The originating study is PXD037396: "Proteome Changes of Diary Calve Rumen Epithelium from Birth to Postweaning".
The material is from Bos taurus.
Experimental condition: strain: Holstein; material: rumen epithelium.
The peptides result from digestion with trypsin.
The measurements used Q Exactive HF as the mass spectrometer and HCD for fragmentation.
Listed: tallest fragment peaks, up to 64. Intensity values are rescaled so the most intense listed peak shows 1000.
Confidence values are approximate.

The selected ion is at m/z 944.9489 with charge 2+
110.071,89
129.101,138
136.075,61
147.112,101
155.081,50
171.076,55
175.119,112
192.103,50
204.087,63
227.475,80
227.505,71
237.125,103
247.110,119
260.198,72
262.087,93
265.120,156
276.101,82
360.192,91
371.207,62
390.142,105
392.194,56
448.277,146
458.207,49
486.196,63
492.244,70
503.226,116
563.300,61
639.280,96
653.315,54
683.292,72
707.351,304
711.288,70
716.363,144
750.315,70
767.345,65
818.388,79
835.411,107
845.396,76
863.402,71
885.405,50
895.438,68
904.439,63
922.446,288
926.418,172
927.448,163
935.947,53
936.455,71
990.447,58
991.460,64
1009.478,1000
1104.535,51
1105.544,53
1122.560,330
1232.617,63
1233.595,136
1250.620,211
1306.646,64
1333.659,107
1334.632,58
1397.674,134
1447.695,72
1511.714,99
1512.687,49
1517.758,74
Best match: YTLNM[Oxidation]QISSQGSDSTLK [very high, 99%]
Modifications: oxidation on M5
Theoretical neutral mass: 1887.8884 Da
Precursor error: -2.7 ppm
Share of listed intensity explained: 72%
Backbone bonds with an ion: 13 of 16
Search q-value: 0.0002
Organism: Bos taurus
Observed mass: 1887.883 Da
Order taken from the database: Y1-T2, G11-S12, S14-T15
Fragment ions:
  147.112 y1+ +K
  260.198 y2+ +L
  448.277 y4+ +ST
  563.300 y5+ +D
  707.351 y7+ +GS
  835.411 y8+ +Q
  922.446 y9+ +S
  1009.478 y10+ +S
  1122.560 y11+ +I
  1250.620 y12+ +Q
  1397.674 y13+ +M[Oxidation]
  1511.714 y14+ +N
  265.120 b2+ +YT
  492.244 b4+ +LN
  639.280 b5+ +M[Oxidation]
  767.345 b6+ +Q
  129.101 y1-H2O+
  818.388 y8-NH3+
  904.439 y9-H2O+
  991.460 y10-H2O+
  1104.535 y11-H2O+
  1105.544 y11-NH3+
  1232.617 y12-H2O+
  1233.595 y12-NH3+
  1333.659 y13-CH4SO+
  1447.695 y14-CH4SO+
  247.110 b2-H2O+
  360.192 b3-H2O+
  750.315 b6-NH3+
  863.402 b7-NH3+
  237.125 a2+
  935.947 p-H2O++
  936.455 p-NH3++
  262.087 int. NM[Oxidation]
  276.101 int. M[Oxidation]Q
  390.142 int. NM[Oxidation]Q
  503.226 int. LNM[Oxidation]Q
  136.075 immonium Y